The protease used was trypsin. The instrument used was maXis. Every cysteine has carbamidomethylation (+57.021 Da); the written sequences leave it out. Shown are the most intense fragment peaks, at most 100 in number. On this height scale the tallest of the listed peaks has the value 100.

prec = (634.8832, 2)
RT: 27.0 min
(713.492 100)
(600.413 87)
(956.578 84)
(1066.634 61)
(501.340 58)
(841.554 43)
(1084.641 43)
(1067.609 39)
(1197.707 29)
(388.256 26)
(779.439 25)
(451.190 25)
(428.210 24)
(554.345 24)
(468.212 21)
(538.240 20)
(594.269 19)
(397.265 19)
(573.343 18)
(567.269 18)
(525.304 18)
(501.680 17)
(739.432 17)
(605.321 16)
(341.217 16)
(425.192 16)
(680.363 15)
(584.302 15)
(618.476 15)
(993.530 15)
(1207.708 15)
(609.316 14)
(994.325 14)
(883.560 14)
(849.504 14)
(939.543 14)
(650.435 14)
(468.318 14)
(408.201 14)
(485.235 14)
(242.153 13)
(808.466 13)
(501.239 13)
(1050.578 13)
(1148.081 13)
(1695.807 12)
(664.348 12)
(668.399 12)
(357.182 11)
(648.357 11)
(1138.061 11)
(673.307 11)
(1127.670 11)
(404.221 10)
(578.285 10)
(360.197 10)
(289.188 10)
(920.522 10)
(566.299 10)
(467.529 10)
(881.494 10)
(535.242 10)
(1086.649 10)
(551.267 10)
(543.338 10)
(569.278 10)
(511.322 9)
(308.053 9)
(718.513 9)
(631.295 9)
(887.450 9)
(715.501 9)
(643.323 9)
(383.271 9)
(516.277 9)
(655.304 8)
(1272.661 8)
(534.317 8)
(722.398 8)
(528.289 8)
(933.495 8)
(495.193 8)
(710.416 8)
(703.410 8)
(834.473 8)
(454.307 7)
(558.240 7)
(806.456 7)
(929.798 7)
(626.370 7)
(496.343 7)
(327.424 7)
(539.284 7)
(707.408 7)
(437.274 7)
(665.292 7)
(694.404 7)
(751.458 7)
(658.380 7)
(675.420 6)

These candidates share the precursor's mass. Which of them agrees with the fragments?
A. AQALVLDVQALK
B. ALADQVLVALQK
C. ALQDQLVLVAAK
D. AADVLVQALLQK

C, i.e. ALQDQLVLVAAK.

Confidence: 99%
Matched peaks:
ion	m/z
y3+	289.19
internal-QLV	341.22
y4+	388.26
b4+	428.21
internal-LQDQ	485.24
y5+	501.34
y10-NH3++	534.32
y6+	600.41
p-NH3++	626.37
y7+	713.49
y8+	841.55
b8+	881.49
y9-NH3+	939.54
y9+	956.58
y10-H2O+	1066.63
y10-NH3+	1067.61
y10+	1084.64
y11+	1197.71